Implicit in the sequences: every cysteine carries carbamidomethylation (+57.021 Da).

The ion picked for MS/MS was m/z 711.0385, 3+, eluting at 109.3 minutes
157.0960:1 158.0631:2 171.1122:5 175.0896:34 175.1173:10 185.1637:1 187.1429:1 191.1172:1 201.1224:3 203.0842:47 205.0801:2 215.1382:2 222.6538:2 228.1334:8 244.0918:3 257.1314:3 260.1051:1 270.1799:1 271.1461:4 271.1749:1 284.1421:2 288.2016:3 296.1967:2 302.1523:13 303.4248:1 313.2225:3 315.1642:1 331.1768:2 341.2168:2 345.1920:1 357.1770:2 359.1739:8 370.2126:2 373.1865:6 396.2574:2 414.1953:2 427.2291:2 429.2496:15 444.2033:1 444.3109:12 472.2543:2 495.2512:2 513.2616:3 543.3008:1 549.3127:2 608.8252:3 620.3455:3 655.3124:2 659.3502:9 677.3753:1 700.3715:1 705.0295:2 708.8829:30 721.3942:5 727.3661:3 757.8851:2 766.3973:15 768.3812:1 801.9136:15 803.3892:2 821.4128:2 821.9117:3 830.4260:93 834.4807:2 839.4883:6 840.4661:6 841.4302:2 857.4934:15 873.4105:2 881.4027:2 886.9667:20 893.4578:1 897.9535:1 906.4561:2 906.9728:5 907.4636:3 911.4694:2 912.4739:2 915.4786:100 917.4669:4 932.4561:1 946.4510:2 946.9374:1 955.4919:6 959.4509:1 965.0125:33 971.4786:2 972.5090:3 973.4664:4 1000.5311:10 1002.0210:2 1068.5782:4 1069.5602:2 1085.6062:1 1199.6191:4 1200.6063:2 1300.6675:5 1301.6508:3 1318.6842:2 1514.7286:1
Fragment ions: 830.4260 y_15++ | 203.0842 b_2 | 175.0896 a_2 | 965.0125 y_18++ | 708.8829 y_12++ | 886.9667 y_16++ | 766.3973 y_13++ | 857.4934 y_7 | 429.2496 y_7++ | 801.9136 y_14++ | 302.1523 b_3 | 1000.5311 y_19++ | 175.1173 y_1 | 659.3502 y_11++ | 359.1739 b_4 | 228.1334 LN internal | 955.4919 y_8-NH3 | 840.4661 y_7-NH3 | 839.4883 y_7-H2O | 171.1122 AV internal | 906.9728 y_17-NH3++ | 1300.6675 y_11-NH3 | 1068.5782 y_9-NH3 | 1199.6191 y_10-NH3 | 608.8252 y_10++ | 288.2016 y_2 | 244.0918 GAD internal | 821.9117 y_15-NH3++ | 201.1224 VT internal | 341.2168 AVGL internal | 705.0295 precursor-H2O+++ | 414.1953 DLNA internal | 821.4128 y_15-H2O++ | 331.1768 a_4 | 757.8851 y_13-NH3++ | 472.2543 b_5 | 222.6538 y_3++ | 357.1770 LGAD internal | 284.1421 b_3-H2O | 700.3715 y_12-NH3++ | 157.0960 VG internal | 271.1749 y_2-NH3 | 1085.6062 y_9 | 270.1799 VGL internal | 543.3008 y_9++
Suggested sequence: MAVGLGADVTMIDLNADRLR (confidence 0.99)
Modified residues: none | Molecular formula: C89H155N27O29S2 | Calculated monoisotopic mass: 2130.0925 Da | Error: +0.5 ppm | Protein match: Alanine dehydrogenase (BATR1942_13785, A0ABM5M0W5) | Protein positions: 184-203 | Species: Bacillus atrophaeus | Residues whose order the peaks leave open: I12-D13, L14-D17

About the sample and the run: This sample is of Bacillus atrophaeus ATCC 9372 origin. Proteolysis: trypsin. The experiment used Q Exactive HF as its mass spectrometer.